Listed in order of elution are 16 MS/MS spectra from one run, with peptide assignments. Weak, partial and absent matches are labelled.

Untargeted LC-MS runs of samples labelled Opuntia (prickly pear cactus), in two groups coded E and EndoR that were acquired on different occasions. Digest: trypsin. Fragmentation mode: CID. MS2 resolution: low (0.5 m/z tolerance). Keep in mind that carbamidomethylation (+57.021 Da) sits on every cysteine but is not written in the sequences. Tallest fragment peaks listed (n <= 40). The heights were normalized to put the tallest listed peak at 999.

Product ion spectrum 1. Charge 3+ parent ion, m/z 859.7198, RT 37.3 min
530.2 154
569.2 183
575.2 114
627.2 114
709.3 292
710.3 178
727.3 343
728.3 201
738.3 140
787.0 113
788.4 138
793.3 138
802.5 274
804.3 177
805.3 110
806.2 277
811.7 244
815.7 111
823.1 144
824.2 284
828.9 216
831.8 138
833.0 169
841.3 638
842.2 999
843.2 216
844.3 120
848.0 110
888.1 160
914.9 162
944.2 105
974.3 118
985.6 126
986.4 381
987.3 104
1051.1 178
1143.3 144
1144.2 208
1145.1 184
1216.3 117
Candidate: SGFGEEGSGLSHGGSEQLGNDATNAAK (90%)
Molecular formula: C104H161N33O44 | Share of listed intensity explained: 21% | Observed mass: 2576.138 Da
Ions assigned: y21²⁺ = 986.4, b17²⁺ = 802.5, y17²⁺ = 828.9, y8 = 804.3, b16²⁺ = 738.3, b17-H2O²⁺ = 793.3, y10 = 974.3, b26²⁺ = 1216.3, y6 = 575.2, y8 isotope = 805.3

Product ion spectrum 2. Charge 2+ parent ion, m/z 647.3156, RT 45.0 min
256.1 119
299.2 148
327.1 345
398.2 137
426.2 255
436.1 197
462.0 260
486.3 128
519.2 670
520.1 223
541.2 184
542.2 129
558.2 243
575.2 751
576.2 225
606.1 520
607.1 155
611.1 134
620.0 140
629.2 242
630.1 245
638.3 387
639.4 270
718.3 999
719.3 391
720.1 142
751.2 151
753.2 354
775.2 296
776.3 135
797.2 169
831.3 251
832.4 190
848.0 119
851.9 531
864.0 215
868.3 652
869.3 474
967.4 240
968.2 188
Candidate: VGVAVDFSPCSR (99%)
Molecular formula: C55H88N16O18S | Share of listed intensity explained: 43% | Observed mass: 1292.617 Da
Ions assigned: y4 = 519.2, y7 = 868.3, y5 = 606.1, precursor-H2O²⁺ = 638.3, y6 = 753.2, b4 = 327.1, b8 = 775.2, b5 = 426.2, y8 = 967.4, y4 isotope = 520.1, y8 isotope = 968.2, b6 = 541.2, y5 isotope = 607.1, a4 = 299.2, a5 = 398.2, b8 isotope = 776.3, b3 = 256.1

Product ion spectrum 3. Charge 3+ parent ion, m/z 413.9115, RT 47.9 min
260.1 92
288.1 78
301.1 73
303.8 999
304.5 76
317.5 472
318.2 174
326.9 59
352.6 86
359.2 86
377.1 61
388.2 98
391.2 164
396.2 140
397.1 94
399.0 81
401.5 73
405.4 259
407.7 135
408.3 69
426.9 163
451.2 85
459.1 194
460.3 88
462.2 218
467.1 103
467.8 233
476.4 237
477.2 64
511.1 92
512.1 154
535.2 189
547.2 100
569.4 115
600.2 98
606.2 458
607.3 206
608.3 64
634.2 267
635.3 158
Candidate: VHGLAGVFAAGLK (99%)
Molecular formula: C58H94N16O14 | Share of listed intensity explained: 54% | Observed mass: 1238.713 Da
Ions assigned: y6²⁺ = 303.8, b7²⁺ = 317.5, y6 = 606.2, b7 = 634.2, b10²⁺ = 462.2, y6 isotope = 607.3, y5 = 459.1, b6 = 535.2, b8²⁺ = 391.2, b9²⁺ = 426.9, b12²⁺ = 547.2, y4 = 388.2, y2 = 260.1

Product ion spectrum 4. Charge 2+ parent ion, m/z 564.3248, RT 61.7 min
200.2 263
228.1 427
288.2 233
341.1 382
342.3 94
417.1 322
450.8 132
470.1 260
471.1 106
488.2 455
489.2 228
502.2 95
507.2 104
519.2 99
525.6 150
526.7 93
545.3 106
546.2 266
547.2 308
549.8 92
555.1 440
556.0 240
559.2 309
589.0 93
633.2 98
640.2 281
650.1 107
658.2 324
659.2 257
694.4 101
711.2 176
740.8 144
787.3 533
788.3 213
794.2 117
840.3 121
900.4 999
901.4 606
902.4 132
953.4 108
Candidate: NILELGAEIR (98%)
Molecular formula: C49H86N14O16 | Share of listed intensity explained: 67% | Observed mass: 1126.635 Da
Ions assigned: y8 = 900.4, y8 isotope = 901.4, y7 = 787.3, y4 = 488.2, precursor-H2O²⁺ = 555.1, b2 = 228.1, b3 = 341.1, y6 = 658.2, y3 = 417.1, b6 = 640.2, a2 = 200.2, b4 = 470.1, y2 = 288.2, y7 isotope = 788.3, b7 = 711.2, y8²⁺ = 450.8, b8 = 840.3, b9 = 953.4, y5 = 545.3, y9²⁺ = 507.2

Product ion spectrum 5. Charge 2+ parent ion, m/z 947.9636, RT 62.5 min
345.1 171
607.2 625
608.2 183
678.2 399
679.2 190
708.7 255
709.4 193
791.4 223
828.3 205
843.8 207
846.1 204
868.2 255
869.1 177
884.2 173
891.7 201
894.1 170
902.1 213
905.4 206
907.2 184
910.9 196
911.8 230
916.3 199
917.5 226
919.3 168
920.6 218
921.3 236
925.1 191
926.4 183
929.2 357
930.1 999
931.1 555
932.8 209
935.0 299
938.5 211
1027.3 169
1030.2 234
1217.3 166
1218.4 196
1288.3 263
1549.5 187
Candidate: ESVAQFAQENIAPYAEK (90%)
Molecular formula: C84H127N21O29 | Share of listed intensity explained: 18% | Observed mass: 1893.913 Da
Ions assigned: y5 = 607.2, y6 = 678.2, y7 = 791.4, y8 = 905.4, y6 isotope = 679.2, y5 isotope = 608.2

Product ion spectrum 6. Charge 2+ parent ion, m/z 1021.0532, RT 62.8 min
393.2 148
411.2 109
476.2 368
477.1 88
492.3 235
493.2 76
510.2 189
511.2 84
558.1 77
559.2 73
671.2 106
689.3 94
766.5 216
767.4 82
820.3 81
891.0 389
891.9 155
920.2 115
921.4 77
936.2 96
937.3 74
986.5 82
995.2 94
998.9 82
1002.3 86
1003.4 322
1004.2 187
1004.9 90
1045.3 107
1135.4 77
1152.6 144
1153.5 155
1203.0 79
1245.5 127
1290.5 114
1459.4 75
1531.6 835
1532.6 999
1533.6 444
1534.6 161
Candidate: VPITVPSNVTLTMEGQNLK (60%)
Observed mass: 2040.092 Da
Ions assigned: y14 = 1531.6, b5-H2O = 492.3, y14²⁺ = 766.5, b5 = 510.2, b4-H2O = 393.2, y8 = 920.2, b4 = 411.2, y6-NH3 = 671.2, b5 isotope = 511.2, b5-H2O isotope = 493.2

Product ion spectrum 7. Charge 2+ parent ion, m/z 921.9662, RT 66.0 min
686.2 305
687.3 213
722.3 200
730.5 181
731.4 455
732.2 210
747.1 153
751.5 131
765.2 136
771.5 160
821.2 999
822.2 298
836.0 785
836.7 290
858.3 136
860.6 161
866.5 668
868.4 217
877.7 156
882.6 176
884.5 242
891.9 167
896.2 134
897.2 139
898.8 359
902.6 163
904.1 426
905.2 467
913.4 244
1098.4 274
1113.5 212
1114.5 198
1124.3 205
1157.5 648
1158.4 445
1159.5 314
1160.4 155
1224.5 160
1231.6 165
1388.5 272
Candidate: MVQVDIPQSLLEEEGR (60%)
Observed mass: 1841.918 Da
Ions assigned: y10 = 1157.5, y10 isotope = 1158.4, b6 = 686.2, b11 = 1224.5, b7-H2O = 765.2

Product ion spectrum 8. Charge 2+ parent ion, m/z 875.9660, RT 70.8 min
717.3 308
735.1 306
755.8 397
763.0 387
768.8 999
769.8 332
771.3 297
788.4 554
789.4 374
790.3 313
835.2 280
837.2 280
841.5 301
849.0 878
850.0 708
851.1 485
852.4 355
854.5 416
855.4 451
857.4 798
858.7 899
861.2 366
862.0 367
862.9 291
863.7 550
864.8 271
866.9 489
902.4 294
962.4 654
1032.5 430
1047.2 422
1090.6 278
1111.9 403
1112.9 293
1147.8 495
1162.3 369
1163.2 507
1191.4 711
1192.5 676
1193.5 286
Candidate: LISFVTQLNDSLTDGK (90%)
Molecular formula: C77H127N19O27 | Share of listed intensity explained: 22% | Observed mass: 1749.917 Da
Ions assigned: y11 = 1191.4, y11 isotope = 1192.5, y9 = 962.4, precursor-H2O²⁺ = 866.9, y14²⁺ = 763.0, y7 = 735.1, b7-H2O = 771.3, b8 = 902.4, y10 = 1090.6

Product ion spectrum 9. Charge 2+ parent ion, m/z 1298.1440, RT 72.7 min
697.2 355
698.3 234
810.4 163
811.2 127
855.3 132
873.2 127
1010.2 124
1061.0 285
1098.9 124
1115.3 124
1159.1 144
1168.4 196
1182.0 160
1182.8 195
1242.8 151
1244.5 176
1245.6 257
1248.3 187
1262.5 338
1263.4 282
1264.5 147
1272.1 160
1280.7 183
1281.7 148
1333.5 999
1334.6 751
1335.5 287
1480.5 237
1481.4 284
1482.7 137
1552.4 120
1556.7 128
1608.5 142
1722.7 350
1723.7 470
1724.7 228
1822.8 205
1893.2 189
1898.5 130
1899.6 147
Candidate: MTGADGGLAVNQFPLNQAISSYGVGK (90%)
Molecular formula: C113H179N31O37S | Share of listed intensity explained: 49% | Observed mass: 2594.273 Da
Ions assigned: y13 = 1333.5, y13 isotope = 1334.6, y7 = 697.2, y16 = 1722.7, b13 = 1262.5, b13 isotope = 1263.4, b13-NH3 = 1245.6, y14 = 1480.5, b13-H2O = 1244.5, y8 = 810.4, y24²⁺ = 1182.0, y15 = 1608.5, b10-H2O = 855.3, b10 = 873.2, b12 = 1115.3

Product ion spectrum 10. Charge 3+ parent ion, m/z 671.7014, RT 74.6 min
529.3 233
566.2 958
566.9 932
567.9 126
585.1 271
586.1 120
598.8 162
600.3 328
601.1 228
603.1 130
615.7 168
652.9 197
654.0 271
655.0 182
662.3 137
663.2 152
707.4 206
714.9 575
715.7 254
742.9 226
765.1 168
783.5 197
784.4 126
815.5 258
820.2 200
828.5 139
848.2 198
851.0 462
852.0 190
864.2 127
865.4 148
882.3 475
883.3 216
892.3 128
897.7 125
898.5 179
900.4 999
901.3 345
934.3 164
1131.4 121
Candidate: ATDSPLPTVPGYDVAGLVIK (90%)
Molecular formula: C92H149N21O29 | Share of listed intensity explained: 38% | Observed mass: 2012.082 Da
Ions assigned: y11²⁺ = 566.2, y14²⁺ = 714.9, b9 = 882.3, y6 = 600.3, b6 = 585.1, y5 = 529.3, b15²⁺ = 742.9, b9 isotope = 883.3, b14²⁺ = 707.4, y16²⁺ = 820.2, y12²⁺ = 615.7, y11 = 1131.4, b6 isotope = 586.1

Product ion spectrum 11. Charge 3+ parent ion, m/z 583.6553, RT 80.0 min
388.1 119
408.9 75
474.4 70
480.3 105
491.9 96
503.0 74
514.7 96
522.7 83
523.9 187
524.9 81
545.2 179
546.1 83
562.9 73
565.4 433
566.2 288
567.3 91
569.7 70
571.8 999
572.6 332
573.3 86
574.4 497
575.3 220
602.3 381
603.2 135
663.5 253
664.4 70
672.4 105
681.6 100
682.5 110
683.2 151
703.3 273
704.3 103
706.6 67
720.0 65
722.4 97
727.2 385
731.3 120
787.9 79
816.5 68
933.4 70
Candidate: EYLDDIAILTGGTVIR (90%)
Molecular formula: C78H129N19O26 | Share of listed intensity explained: 49% | Observed mass: 1747.944 Da
Ions assigned: b10²⁺ = 574.4, b10-H2O²⁺ = 565.4, y6 = 602.3, y7 = 703.3, b9²⁺ = 523.9, y5 = 545.2, y6 isotope = 603.2, b14²⁺ or b6-H2O = 731.3, b3-H2O = 388.1, y13²⁺ = 672.4, y7 isotope = 704.3, b13²⁺ = 681.6, b14-H2O²⁺ = 722.4, b9-H2O²⁺ = 514.7, y10-H2O²⁺ = 491.9, y5 isotope = 546.1, b15²⁺ = 787.9, y8²⁺ = 408.9, b4-H2O = 503.0, b8 = 933.4, y8 = 816.5, y14-H2O²⁺ = 720.0

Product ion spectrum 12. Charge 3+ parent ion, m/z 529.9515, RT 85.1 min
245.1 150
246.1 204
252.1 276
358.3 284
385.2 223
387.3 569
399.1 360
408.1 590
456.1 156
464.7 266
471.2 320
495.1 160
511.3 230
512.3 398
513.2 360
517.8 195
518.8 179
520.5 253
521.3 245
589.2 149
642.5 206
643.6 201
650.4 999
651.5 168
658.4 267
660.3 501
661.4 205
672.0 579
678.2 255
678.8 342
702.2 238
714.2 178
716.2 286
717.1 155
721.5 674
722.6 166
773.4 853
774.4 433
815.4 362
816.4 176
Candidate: NSTNIDAVIDWLVK (90%)
Molecular formula: C71H114N18O23 | Share of listed intensity explained: 49% | Observed mass: 1586.833 Da
Ions assigned: y6 = 773.4, b13²⁺ = 721.5, b8²⁺ = 408.1, b12²⁺ = 672.0, y6²⁺ = 387.3, y5 = 660.3, y6 isotope = 774.4, b8 = 815.4, b4-H2O or b8-H2O²⁺ = 399.1, b7 = 716.2, b9²⁺ = 464.7, y5 isotope = 661.4, y2 = 246.1, b8 isotope = 816.4, b7 isotope = 717.1

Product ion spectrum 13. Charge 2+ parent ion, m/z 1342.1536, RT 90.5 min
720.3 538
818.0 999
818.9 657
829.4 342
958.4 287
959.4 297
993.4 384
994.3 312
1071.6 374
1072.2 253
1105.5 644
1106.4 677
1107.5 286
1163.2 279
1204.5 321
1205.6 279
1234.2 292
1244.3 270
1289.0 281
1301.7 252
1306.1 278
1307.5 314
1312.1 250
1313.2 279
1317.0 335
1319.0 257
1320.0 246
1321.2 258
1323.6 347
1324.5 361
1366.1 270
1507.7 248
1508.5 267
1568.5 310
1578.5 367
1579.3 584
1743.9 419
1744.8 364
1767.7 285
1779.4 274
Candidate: FALADAGDGVDDANFVFETANAAILR (60%)
Observed mass: 2682.293 Da
Ions assigned: y10 = 1105.5, b16 = 1578.5, y8 = 829.4, y11 = 1204.5, y9 = 958.4, y11 isotope = 1205.6

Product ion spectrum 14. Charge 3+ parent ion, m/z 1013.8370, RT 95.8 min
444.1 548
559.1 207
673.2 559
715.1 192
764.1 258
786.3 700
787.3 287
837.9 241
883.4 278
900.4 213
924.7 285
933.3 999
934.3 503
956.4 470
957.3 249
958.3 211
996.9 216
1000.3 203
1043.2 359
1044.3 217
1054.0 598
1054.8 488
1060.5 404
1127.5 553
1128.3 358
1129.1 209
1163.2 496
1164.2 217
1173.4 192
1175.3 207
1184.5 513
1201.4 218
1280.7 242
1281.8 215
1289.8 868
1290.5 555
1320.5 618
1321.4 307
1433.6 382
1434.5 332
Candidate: TAFAAPGVAFPGNPFDFSAMSGLLNDPSIK (90%)
Molecular formula: C140H207N33O41S | Share of listed intensity explained: 52% | Observed mass: 3038.489 Da
Ions assigned: b10 or b19²⁺ = 933.3, y25²⁺ = 1289.8, y7 or b9 = 786.3, y20²⁺ = 1054.0, y6 = 673.2, y21²⁺ or b23²⁺ = 1127.5, y4 = 444.1, b24²⁺ or b13-NH3 = 1184.5, y22²⁺ = 1163.2, y9 = 956.4, y9 isotope = 957.3, y25-H2O²⁺ = 1280.7, b13 = 1201.4, y19-NH3²⁺ or y19-H2O²⁺ = 996.9, b6 or y5 = 559.1, b8 = 715.1, a13 = 1173.4

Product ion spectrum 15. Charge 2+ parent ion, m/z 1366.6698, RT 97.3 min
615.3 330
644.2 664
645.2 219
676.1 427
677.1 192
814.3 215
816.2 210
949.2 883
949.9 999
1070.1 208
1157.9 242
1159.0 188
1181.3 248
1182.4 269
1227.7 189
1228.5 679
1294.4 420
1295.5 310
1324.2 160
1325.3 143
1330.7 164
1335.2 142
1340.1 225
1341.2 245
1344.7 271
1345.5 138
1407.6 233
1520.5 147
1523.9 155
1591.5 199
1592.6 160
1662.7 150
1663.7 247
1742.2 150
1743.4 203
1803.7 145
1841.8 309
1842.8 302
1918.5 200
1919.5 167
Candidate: (+42.01)-SFAEQACAYAALILHDDGIPITGEK (99%)
Molecular formula: C121H186N30O40S | Share of listed intensity explained: 53% | Observed mass: 2731.325 Da
Ions assigned: y18²⁺ = 949.2, y23²⁺ = 1228.5, y6 = 644.2, b6 = 676.1, y12 = 1294.4, y12 isotope = 1295.5, y11 = 1181.3, y13 = 1407.6, y6 isotope = 645.2, y8 = 814.3, b9 = 1070.1, b17 = 1918.5, y15 = 1591.5, b6 isotope = 677.1, b17 isotope = 1919.5, y15 isotope = 1592.6, y16 = 1662.7, y14 = 1520.5, b16 = 1803.7

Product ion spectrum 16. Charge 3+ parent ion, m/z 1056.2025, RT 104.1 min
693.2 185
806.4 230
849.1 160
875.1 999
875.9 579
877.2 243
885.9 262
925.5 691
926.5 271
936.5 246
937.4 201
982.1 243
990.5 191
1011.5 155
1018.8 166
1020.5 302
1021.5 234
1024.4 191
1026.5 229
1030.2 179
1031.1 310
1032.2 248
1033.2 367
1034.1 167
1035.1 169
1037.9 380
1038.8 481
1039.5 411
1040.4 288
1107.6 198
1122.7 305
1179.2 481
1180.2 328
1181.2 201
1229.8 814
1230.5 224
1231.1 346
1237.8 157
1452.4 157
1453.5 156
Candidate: ELLSSYDFPGDDIPIVSGSALLALEELM(+15.99)R (60%)
Observed mass: 3165.586 Da
Ions assigned: y7 = 877.2, y6 = 806.4, y8 = 990.5, y5 or b6 = 693.2, y16-H2O²⁺ = 849.1, y23²⁺ or b24²⁺ = 1237.8